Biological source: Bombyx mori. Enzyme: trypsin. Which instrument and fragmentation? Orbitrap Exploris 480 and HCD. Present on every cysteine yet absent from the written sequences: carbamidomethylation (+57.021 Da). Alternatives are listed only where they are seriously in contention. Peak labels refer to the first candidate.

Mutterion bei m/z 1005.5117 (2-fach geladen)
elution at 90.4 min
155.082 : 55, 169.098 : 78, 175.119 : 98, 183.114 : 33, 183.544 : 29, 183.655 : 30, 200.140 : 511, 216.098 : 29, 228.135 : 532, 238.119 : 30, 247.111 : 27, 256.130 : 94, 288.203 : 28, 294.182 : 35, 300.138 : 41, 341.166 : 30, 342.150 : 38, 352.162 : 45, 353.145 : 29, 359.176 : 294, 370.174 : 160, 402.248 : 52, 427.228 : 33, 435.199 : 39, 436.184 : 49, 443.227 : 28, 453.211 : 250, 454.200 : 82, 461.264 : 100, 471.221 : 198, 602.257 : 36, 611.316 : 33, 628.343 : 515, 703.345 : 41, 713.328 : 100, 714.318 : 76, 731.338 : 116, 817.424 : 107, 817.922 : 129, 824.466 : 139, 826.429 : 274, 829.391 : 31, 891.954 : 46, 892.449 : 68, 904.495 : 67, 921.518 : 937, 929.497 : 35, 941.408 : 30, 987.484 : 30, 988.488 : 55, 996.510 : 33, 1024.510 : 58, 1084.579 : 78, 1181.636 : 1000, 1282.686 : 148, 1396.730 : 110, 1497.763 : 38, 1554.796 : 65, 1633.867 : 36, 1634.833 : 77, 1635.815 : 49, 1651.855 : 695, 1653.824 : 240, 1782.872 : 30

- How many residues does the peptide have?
  It contains 18 residues.

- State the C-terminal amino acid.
  Arginine, i.e. R.

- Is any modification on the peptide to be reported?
  No.

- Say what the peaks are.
  175.119 is y1 +R; 288.203 is y2 +I; 402.248 is y3 +N; 628.343 is y5 +PE; 824.466 is y7 +PV; 921.518 is y8 +P; 1084.579 is y9 +Y; 1181.636 is y10 +P; 1282.686 is y11 +T; 1396.730 is y12 +N; 1497.763 is y13 +T; 1554.796 is y14 +G; 1651.855 is y15 +P; 826.429 is y15++; 891.954 is y16++ +M; 228.135 is b2 +NL; 359.176 is b3 +M; 829.391 is b8; 611.316 is y5-NH3; 904.495 is y8-NH3; 1634.833 is y15-NH3; 817.424 is y15-H2O++; 817.922 is y15-NH3++; 341.166 is b3-H2O; 342.150 is b3-NH3; 200.140 is a2; 996.510 is precursor-H2O++; 155.082 is internal PG; 216.098 is internal TN; 238.119 is internal PGT-H2O; 256.130 is internal PGT; 294.182 is internal PPV; 370.174 is internal PGTN; 471.221 is internal PGTNT; 892.449 is y16++ isotope

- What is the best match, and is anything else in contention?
  NLMPGTNTPYPPVPENIR
Estimated probability: 0.99
Alternatives: none found

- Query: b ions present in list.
  b2, b3 and b8.